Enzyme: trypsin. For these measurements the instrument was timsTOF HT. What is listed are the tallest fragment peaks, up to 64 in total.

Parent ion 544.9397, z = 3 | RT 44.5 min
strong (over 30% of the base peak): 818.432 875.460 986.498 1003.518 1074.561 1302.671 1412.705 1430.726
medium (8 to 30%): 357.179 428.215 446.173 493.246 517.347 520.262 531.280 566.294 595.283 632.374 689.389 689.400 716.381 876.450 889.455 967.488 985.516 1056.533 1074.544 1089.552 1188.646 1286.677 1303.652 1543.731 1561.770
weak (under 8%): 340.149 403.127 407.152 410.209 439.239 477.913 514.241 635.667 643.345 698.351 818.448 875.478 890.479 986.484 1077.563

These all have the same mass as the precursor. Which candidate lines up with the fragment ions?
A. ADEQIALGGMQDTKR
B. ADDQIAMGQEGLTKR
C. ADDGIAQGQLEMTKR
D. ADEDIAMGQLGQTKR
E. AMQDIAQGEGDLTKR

The answer is E.

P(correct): 99%
Explained peaks:
y13-H2O: 1412.705
y13: 1430.726
y8: 875.460
y12: 1302.671
y9: 1003.518
y10: 1074.561
y7: 818.432
y14: 1561.770
y9-H2O: 985.516
y6: 689.389
internal QDIA: 428.215
b4: 446.173
y5: 632.374
y4: 517.347
internal QDI: 357.179
y9-NH3: 986.484